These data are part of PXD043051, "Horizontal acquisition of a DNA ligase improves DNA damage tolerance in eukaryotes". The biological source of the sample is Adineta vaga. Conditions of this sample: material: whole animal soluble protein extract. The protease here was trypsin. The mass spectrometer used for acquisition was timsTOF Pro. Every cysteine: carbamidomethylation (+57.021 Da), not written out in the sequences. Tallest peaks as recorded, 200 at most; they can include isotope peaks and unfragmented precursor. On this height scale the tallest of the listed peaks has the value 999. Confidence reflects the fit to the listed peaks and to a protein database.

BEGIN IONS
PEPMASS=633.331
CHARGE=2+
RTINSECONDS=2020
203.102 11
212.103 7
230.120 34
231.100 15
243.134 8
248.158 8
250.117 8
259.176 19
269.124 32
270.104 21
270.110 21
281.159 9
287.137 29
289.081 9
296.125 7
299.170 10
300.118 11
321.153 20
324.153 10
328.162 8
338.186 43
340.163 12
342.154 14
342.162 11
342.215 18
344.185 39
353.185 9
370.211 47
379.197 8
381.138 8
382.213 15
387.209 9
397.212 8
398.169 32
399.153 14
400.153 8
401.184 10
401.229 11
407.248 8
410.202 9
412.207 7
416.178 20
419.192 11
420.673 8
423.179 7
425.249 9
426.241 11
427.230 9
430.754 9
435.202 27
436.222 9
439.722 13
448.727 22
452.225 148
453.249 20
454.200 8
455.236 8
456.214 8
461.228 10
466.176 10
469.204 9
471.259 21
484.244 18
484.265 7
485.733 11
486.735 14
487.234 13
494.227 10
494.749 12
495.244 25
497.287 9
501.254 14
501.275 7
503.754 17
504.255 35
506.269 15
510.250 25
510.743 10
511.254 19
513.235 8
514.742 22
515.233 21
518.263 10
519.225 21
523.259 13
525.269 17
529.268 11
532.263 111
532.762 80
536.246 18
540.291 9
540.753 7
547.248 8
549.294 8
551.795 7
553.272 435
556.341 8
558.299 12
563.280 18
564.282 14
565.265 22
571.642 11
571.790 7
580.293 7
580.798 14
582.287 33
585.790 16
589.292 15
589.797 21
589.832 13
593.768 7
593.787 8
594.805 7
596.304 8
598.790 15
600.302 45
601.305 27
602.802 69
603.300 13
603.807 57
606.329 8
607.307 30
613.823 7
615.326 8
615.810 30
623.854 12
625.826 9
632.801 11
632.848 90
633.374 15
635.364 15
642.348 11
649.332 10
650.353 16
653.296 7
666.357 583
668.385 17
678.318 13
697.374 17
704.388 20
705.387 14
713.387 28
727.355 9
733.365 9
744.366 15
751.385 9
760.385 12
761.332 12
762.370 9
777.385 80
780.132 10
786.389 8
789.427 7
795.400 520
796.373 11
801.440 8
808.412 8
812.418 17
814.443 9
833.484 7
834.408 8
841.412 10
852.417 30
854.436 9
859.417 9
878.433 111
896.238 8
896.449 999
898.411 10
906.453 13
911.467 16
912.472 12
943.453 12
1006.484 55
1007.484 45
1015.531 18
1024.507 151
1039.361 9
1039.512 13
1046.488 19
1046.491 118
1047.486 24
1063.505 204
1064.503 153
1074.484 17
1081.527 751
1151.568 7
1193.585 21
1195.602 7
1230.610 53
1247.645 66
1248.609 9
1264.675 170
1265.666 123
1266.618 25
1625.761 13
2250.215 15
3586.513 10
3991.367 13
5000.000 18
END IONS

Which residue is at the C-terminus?
Arginine (R)

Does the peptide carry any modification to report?
None.

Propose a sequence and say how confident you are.
ALGQTEITNYR
How sure: almost certain, 99%
Other contenders: nothing close

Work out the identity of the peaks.
203.102: internal-TE-CO
231.100: internal-TE
243.134: internal-EI
269.124: internal-GQT-H2O
287.137: internal-GQT
299.170: internal-LGQ
321.153: y2-NH3
338.186: y2
342.215: a4
353.185: b4-NH3
370.211: b4
416.178: internal-GQTE
435.202: y3-NH3
439.722: y7-H2O++
448.727: y7++
452.225: y3
453.249: b5-H2O
471.259: b5
503.754: y8-H2O++
532.263: y9-H2O++
532.762: y9-H2O++ isotope
536.246: y4-NH3
553.272: y4
582.287: b6-H2O
589.292: y10-NH3++
589.797: y10-NH3++ isotope
600.302: b6
601.305: b6 isotope
649.332: y5-NH3
666.357: y5
713.387: b7
777.385: y6-H2O
795.400: y6
814.443: b8
878.433: y7-H2O
896.449: y7
1006.484: y8-H2O
1007.484: y8-H2O isotope
1024.507: y8
1063.505: y9-H2O
1064.503: y9-H2O isotope
1081.527: y9